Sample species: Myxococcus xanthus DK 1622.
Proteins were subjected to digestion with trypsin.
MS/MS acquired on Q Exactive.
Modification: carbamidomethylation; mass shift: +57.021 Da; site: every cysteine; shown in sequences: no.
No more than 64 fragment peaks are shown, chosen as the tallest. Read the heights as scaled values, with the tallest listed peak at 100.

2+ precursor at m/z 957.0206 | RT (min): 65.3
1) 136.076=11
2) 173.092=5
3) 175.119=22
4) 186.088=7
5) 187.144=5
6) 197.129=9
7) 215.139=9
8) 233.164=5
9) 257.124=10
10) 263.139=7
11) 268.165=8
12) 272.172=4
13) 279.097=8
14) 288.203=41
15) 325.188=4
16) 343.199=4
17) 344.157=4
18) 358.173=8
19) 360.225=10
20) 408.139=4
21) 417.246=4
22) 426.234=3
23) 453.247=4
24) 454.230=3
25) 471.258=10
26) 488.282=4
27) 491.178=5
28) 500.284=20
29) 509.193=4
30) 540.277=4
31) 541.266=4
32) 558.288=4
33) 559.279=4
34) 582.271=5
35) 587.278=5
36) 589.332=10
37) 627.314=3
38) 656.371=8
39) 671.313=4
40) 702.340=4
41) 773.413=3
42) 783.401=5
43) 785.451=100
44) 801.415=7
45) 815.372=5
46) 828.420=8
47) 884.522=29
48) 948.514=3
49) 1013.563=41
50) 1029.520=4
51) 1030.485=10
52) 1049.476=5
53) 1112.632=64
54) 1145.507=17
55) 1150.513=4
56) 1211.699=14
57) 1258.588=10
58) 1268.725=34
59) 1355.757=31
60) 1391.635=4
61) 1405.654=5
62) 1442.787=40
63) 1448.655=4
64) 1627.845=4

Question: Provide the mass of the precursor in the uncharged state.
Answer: It is 1912.027 Da, since (m/z − 1.00728) × 2 gives that value.

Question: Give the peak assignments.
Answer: 175.119 -> y1 | 288.203 -> y2 | 417.246 -> y3 | 488.282 -> y4 | 589.332 -> y5 | 785.451 -> y7 | 884.522 -> y8 | 1013.563 -> y9 | 1112.632 -> y10 | 1211.699 -> y11 | 1268.725 -> y12 | 1355.757 -> y13 | 1442.787 -> y14 | 215.139 -> b2 | 343.199 -> b4 | 471.258 -> b5 | 558.288 -> b6 | 702.340 -> b8 | 801.415 -> b9 | 1029.520 -> b11 | 197.129 -> b2-H2O | 268.165 -> b3-H2O | 325.188 -> b4-H2O | 453.247 -> b5-H2O | 454.230 -> b5-NH3 | 540.277 -> b6-H2O | 541.266 -> b6-NH3 | 627.314 -> b7-H2O | 783.401 -> b9-H2O | 187.144 -> a2 | 773.413 -> a9 | 948.514 -> parent-NH3++ | 173.092 -> internal-TA | 186.088 -> internal-GQ | 257.124 -> internal-AGQ | 344.157 -> internal-AGQS | 358.173 -> internal-TAGQ

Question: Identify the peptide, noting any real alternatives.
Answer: LTAGQSSGVVEVPVTAELR 99%
Likely also present: YDETFIDSDGDGVPDIR, charge 2, m/z 957.43; its peaks: 279.097 -> b2 | 408.139 -> b3 | 500.284 -> y4 | 656.371 -> y6 | 828.420 -> y8 | 1030.485 -> y10 | 1145.507 -> y11 | 1258.588 -> y12 | 1405.654 -> y13